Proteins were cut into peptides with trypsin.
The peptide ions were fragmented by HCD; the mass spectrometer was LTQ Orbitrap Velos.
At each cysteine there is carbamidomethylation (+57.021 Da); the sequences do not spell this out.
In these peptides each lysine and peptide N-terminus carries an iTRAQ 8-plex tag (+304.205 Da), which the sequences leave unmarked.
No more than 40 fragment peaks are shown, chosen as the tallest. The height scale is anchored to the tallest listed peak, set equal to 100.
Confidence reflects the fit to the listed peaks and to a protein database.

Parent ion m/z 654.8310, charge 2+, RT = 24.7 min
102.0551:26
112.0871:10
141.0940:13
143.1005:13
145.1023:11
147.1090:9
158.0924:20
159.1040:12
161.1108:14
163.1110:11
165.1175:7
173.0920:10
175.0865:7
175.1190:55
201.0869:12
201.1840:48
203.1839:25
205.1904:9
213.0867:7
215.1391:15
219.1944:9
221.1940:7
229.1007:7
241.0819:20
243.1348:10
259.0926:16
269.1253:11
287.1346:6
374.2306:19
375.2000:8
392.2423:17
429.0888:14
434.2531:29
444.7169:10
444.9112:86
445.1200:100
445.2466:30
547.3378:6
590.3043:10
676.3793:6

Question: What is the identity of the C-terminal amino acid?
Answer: R, arginine.

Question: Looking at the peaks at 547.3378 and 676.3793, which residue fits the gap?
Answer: A residue mass of 129.0426, that of glutamate (E), matches the observed gap of 129.0415.

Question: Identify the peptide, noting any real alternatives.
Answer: {"EIEEEAER": "99%"}

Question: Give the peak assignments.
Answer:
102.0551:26 [E immonium]
112.0871:10 [R-NH3 immonium]
141.0940:13 [none]
143.1005:13 [none]
145.1023:11 [none]
147.1090:9 [none]
158.0924:20 [y1-NH3]
159.1040:12 [none]
161.1108:14 [none]
163.1110:11 [none]
165.1175:7 [none]
173.0920:10 [none]
175.0865:7 [none]
175.1190:55 [y1]
201.0869:12 [none]
201.1840:48 [none]
203.1839:25 [none]
205.1904:9 [none]
213.0867:7 [none]
215.1391:15 [none]
219.1944:9 [none]
221.1940:7 [none]
229.1007:7 [none]
241.0819:20 [none]
243.1348:10 [none]
259.0926:16 [none]
269.1253:11 [none]
287.1346:6 [y2-NH3]
374.2306:19 [none]
375.2000:8 [y3]
392.2423:17 [none]
429.0888:14 [none]
434.2531:29 [b1]
444.7169:10 [none]
444.9112:86 [none]
445.1200:100 [none]
445.2466:30 [none]
547.3378:6 [b2]
590.3043:10 [none]
676.3793:6 [b3]

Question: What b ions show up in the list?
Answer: b1, b2 and b3.

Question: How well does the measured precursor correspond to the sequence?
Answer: That is an error of -2.8 ppm, since the calculated m/z is 654.8329.